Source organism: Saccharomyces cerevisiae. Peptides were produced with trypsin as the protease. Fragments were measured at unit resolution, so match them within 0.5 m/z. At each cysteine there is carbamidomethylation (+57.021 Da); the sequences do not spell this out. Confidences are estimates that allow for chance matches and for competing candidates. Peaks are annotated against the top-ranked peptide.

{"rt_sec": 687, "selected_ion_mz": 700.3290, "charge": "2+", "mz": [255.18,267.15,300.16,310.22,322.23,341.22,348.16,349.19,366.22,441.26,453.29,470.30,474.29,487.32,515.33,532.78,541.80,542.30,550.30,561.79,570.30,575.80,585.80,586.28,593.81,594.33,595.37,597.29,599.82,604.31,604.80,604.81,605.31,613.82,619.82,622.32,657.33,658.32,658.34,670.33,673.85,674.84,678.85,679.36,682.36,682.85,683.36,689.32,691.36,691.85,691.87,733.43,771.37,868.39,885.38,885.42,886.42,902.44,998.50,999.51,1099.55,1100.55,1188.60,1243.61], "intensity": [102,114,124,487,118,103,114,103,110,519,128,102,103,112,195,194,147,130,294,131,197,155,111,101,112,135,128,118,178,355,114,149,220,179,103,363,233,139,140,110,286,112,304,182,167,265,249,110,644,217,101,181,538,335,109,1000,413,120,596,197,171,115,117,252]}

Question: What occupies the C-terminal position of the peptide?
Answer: Residue: lysine (K).

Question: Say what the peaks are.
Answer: y2 (310.22) | y3 (441.26) | a6 (487.32) | b6 (515.33) | y9 2+ (550.30) | y4 (570.30) | y10 2+ (593.81) | y11 2+ (622.32) | y5 (657.33) | precursor-H2O 2+ (691.36) | y6 (771.37) | y7-NH3 (868.39) | y7 (885.42) | y7 M+1 (886.42) | y8 (998.50) | y8 M+1 (999.51) | y9 (1099.55) | y9 M+1 (1100.55) | y11 (1243.61)

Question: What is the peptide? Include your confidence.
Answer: GVGSTLNNSEMYK, 0.99

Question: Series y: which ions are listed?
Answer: y2, y3, y4, y5, y6, y7, y8, y9, y10 and y11.

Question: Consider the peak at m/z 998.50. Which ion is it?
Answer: Ion: y8. m/z: 998.50. Corresponds to the last 8 residues (LNNSEMYK), charge 1+.

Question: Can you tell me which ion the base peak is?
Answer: What appears at m/z 885.42 is y7, namely the last 7 residues (NNSEMYK), charge 1+.

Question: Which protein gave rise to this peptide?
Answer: Transcription factor SPN1 (SPN1, Q06505), residues 387 to 399.